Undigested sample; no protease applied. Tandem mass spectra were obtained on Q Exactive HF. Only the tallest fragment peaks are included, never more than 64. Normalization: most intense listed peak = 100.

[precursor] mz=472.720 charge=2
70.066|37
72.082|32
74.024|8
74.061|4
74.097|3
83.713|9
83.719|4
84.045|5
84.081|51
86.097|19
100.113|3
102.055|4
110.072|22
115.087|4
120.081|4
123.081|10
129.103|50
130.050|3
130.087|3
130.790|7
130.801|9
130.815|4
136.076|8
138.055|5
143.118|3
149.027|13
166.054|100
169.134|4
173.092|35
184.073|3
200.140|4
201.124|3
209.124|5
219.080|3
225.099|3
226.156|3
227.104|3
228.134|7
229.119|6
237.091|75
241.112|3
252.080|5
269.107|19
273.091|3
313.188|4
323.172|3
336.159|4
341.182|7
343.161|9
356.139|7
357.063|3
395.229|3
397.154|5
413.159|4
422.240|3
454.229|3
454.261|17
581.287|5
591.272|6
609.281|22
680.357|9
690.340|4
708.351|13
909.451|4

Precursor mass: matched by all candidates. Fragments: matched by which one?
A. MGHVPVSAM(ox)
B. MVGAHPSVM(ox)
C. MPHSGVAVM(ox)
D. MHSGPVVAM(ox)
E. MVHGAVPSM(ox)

Candidate D, MHSGPVVAM(ox). Matched b and y ions stand at 3 for A, 1 for B, 4 for C, 8 for D and 1 for E.

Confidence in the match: secure, 99%
Peak annotations: imm(P) = 70.066, imm(V) = 72.082, y1-CH4SO = 102.055, imm(H) = 110.072, y1 = 166.054, y2-CH4SO = 173.092, y2-H2O = 219.080, int(HS) = 225.099, y2 = 237.091, a2 = 241.112, b2 = 269.107, y3 = 336.159, int(SGPV) = 341.182, b3 = 356.139, b4 = 413.159, a6 = 581.287, b6-H2O = 591.272, b6 = 609.281, a7 = 680.357, b7-H2O = 690.340, b7 = 708.351